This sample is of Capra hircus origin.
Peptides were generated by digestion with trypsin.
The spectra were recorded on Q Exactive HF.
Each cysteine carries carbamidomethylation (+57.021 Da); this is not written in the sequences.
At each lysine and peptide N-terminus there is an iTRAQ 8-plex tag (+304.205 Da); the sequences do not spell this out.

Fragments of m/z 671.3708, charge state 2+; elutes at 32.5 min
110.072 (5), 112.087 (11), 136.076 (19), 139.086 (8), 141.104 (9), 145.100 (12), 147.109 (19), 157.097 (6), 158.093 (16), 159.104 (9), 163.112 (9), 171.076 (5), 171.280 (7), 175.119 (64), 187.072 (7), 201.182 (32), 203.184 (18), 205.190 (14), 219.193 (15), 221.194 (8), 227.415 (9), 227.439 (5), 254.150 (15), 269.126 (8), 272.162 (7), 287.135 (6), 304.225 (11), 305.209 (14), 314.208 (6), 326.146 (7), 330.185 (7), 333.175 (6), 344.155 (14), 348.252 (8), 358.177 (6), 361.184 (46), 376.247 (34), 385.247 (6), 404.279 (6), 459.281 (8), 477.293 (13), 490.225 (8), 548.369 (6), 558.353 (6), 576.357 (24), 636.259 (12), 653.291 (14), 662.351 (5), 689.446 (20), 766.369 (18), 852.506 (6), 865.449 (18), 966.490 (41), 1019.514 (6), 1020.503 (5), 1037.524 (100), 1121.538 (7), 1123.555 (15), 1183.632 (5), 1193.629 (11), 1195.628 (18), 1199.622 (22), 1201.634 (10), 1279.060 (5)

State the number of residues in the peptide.
The peptide has 9 residues.

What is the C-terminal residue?
Residue: arginine (R).

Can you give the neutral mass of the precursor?
The calculation (m/z − 1.00728) × 2 returns 1340.727 Da.

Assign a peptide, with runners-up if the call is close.
ATVIYEGER
Confidence: 99%

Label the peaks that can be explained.
y1: 175.12
y3: 361.18
y8: 966.49
b1: 376.25
b3: 576.36
b4: 689.45
imm(Y): 136.08
y6: 766.37
y7: 865.45
y1-17: 158.09
y5: 653.29
y3-17: 344.16
b2: 477.29
y5-17: 636.26
imm(R-17): 112.09
a1: 348.25
b2-18: 459.28
y4: 490.23
internal EG: 187.07
y2-17: 287.14
b5: 852.51
b3-18: 558.35
a3: 548.37
internal TVI: 314.21
prec-18^2: 662.35

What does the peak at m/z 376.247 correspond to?
m/z 376.247 is identified as b1, representing the first residue (A), charge 1+.

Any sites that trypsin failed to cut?
The peptide contains none.

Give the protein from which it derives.
Beta-2-glycoprotein 1 (APOH, A0A452FXZ3), residues 281 to 289.

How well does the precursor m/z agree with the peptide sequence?
The computed m/z is 671.3694; the error is therefore +2.1 ppm.